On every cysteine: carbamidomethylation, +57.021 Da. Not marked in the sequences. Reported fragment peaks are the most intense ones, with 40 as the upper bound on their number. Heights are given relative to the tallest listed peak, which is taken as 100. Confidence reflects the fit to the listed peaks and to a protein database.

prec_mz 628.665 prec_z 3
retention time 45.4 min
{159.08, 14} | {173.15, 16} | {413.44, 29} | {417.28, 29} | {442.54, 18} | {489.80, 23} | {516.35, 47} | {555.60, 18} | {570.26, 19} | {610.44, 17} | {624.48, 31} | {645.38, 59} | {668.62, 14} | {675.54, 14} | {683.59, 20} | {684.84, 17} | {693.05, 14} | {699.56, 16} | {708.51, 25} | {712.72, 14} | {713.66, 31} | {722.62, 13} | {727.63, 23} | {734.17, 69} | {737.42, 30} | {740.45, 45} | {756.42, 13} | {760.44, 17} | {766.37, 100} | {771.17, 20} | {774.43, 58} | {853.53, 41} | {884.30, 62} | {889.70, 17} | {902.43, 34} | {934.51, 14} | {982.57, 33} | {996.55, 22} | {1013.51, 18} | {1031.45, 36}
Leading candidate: LKAIEQGIEQEEVQNR
Confidence: confident, 99%
Formula: C79H134N24O29 | Calculated mass: 1882.9749 Da | Explained intensity: 45% | Protein: Syntaxin-1B (STX1B, A0A6J0UUL9) | Position in protein: 92-107 | Organism: Pogona vitticeps | Measured neutral mass: 1882.973 Da | Stretches of unproven order: L1-Q6, Q14-R16
Peak annotations: 417.28 y3 | 516.35 y4 | 645.38 y5 | 774.43 y6 | 902.43 y7 | 1031.45 y8 | 683.59 b6 | 740.45 b7 | 853.53 b8 | 982.57 b9 | 684.84 b12++ | 734.17 b13++ | 756.42 y6-H2O | 1013.51 y8-H2O

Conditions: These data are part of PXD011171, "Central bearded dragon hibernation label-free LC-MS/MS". Sample species: Pogona vitticeps. The study profiles transcriptome and proteome changes across the hibernation season in a reptile, the central bearded dragon. Brain, heart and skeletal muscle were taken from three male animals per time point; proteomics compared late hibernation with 2 months post-arousal using label-free quantification. Enzyme: trypsin. Analysis was carried out on Orbitrap Fusion Lumos. Low-resolution MS/MS; allow 0.5 m/z on fragment masses.